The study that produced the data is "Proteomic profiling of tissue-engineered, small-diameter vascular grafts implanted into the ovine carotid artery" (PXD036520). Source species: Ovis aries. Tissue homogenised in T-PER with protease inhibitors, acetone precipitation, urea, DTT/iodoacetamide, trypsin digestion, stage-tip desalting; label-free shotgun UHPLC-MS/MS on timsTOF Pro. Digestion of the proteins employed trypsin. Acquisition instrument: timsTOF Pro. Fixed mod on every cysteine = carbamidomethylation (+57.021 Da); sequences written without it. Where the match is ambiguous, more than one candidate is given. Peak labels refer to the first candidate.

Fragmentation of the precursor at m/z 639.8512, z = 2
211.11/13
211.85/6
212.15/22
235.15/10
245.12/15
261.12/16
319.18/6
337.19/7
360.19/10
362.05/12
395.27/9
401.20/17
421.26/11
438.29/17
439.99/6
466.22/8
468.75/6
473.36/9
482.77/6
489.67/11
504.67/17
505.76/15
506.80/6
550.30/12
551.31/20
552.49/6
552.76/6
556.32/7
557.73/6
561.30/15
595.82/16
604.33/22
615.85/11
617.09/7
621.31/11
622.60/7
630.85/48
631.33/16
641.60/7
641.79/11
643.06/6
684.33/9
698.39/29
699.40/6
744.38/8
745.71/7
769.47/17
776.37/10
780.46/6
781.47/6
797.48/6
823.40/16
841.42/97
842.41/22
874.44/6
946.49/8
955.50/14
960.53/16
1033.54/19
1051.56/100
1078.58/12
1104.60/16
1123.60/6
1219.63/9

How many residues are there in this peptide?
Its length is 11 residues.

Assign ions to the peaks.
y2-NH3 = 245.12; PY internal = 261.12; y3 = 319.18; PYV internal = 360.19; b4-NH3 = 421.26; b4 = 438.29; y8-H2O++ = 468.75; y10-NH3++ = 595.82; y10++ = 604.33; p-H2O++ = 630.85; p-NH3++ = 631.33; b6 = 698.39; y6 = 744.38; a7 = 769.47; b7 = 797.48; y7-H2O = 823.40; y7 = 841.42; b8 = 960.53; y9-H2O = 1033.54; y9 = 1051.56; b10 = 1104.60

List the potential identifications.
ARPIPYVYGSR - 0.99

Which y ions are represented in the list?
y3, y6, y7, y9 and y10.

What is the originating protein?
Glucose-6-phosphate dehydrogenase (G6PD, A0AC11C586), residues 576 to 586 (shared; other genes: 1).

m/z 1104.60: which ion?
The ion at m/z 1104.60 is b10, corresponding to the first 10 residues (ARPIPYVYGS), charge 1+.

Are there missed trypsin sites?
No, none.